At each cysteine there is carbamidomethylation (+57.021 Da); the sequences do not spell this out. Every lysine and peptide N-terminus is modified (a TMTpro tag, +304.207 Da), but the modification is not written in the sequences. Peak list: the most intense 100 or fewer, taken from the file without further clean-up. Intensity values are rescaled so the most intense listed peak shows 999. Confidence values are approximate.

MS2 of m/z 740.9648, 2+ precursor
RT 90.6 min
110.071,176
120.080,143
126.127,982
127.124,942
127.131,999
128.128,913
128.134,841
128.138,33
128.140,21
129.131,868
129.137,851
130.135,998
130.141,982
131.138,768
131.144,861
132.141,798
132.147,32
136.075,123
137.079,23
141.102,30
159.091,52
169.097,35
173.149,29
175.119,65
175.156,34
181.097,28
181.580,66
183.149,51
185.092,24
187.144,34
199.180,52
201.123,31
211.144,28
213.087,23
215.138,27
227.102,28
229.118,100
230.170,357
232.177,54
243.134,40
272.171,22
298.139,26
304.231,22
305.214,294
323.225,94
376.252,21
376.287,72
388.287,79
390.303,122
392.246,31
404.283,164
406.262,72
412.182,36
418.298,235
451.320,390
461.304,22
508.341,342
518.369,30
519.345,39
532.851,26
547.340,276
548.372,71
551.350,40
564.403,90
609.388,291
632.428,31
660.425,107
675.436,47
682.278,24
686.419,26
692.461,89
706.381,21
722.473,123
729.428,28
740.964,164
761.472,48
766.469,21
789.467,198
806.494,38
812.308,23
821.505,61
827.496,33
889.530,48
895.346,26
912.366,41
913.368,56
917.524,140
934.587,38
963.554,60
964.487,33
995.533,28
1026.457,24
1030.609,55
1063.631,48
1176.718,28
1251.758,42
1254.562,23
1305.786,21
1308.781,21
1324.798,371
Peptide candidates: {"LELEQLK": 0.99}
Modifications: only the fixed ones
Calculated monoisotopic mass: 1479.9158 Da
Error: -0.5 ppm
Intensity explained: 76%
Bonds covered: 6 of 6
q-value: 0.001
Source protein: Protein FAM114A2 (Fam114a2, Q8VE88)
Location: 277-283
Species: Mus musculus
Neutral mass: 1479.915 Da
Stretches of unproven order: none
Peak annotations: reporter = 126.127, reporter = 127.124, reporter = 127.131, reporter = 128.128, reporter = 128.134, reporter = 128.138, reporter = 128.140, reporter = 129.131, reporter = 129.137, reporter = 130.135, reporter = 130.141, reporter = 131.138, reporter = 131.144, reporter = 132.141, reporter = 132.147, intact tag = 305.214, a(1) = 390.303, b(1) = 418.298, y(1) = 451.320, a(2) = 519.345, b(2) = 547.340, y(2) = 564.403, a(3) = 632.428, b(3) = 660.425, y(3)-NH3 = 675.436, y(3) = 692.461, parent++ = 740.964, a(4) = 761.472, b(4) = 789.467, y(4) = 821.505, a(5) = 889.530, b(5) = 917.524, y(5) = 934.587, b(6) = 1030.609, y(6) = 1063.631

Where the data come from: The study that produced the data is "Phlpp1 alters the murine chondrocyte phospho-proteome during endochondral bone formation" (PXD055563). The sample comes from Mus musculus. Sample conditions: material: chondrocytes; extract: total protein (unenriched); fraction: 06. The protease used was trypsin. The peptides were measured on Orbitrap Fusion Lumos.